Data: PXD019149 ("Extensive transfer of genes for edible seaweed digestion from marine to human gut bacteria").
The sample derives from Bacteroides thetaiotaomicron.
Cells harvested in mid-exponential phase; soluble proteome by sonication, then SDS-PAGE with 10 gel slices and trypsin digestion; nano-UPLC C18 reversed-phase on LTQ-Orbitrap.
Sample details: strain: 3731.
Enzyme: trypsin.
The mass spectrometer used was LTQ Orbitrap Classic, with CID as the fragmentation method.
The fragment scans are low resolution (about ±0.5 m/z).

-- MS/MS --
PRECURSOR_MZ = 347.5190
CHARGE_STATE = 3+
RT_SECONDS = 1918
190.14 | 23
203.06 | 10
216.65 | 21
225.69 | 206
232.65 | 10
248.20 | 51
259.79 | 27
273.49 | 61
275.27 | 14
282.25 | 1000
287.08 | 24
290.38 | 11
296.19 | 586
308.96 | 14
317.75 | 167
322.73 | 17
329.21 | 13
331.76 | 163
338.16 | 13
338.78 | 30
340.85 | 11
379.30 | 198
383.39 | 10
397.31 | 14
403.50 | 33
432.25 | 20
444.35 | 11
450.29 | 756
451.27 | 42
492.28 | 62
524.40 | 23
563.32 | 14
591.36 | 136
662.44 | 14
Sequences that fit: {"TKDFVAMTK": "almost certain, 99%"}
Theoretical neutral mass: 1039.5372 Da
Mass error: -2.0 ppm
Bond coverage: 4 of 8
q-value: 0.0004
Observed mass: 1039.535 Da
Stretches of unproven order: T1-F4, T8-K9
Peak assignments:
- y3++, 190.14
- y4-H2O++, 216.65
- y4++, 225.69
- y2, 248.20
- b5++, 296.19
- b6++, 331.76
- y3, 379.30
- y4, 450.29
- y4 isotope, 451.27
- b4, 492.28
- b5, 591.36